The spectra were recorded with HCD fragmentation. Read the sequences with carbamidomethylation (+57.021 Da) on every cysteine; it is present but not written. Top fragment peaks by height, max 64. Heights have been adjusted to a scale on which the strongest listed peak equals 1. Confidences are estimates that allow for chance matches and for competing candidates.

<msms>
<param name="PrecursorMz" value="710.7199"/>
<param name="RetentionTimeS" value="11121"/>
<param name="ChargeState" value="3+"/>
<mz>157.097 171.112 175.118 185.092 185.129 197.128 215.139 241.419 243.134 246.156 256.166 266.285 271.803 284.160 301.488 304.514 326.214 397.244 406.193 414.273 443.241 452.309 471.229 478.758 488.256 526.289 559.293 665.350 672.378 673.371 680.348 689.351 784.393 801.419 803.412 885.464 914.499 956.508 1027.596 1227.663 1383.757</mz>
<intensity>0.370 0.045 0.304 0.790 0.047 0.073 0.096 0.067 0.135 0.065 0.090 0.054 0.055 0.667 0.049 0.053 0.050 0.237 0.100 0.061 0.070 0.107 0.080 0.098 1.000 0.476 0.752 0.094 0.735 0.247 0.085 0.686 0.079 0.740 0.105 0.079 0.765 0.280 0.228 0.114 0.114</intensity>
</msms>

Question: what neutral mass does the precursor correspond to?
2129.138 Da, from (m/z − 1.00728) × 3.

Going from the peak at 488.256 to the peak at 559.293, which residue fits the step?
Here the gap is 71.037, a match for alanine (A) with its residue mass of 71.037.

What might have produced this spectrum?
[Acetyl]-AAVLEYLTAEILELAGNAAR
Probability correct: 0.99

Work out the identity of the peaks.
{"y5": 488.256, "b2": 185.092, "y9": 914.499, "y6": 559.293, "y8": 801.419, "y7": 672.378, "b6": 689.351, "b3": 284.160, "b5": 526.289, "a2": 157.097, "y1": 175.118, "b9-18": 956.508, "b4": 397.244, "y10": 1027.596, "internal LE": 243.134, "y12": 1227.663, "internal LT": 215.139, "a3": 256.166, "y5-17": 471.229, "b8-18": 885.464, "y8-17": 784.393, "internal LT-18": 197.128, "y2": 246.156, "internal LA": 185.129, "internal AV": 171.112}

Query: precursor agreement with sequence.
The expected m/z is 710.7196, making the error +0.5 ppm.

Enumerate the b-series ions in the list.
b2, b3, b4, b5 and b6.

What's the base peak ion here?
Ion y5 is the peak at m/z 488.256: the last 5 residues (GNAAR), charge 1+.

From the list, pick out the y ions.
y1, y2, y5, y6, y7, y8, y9, y10 and y12.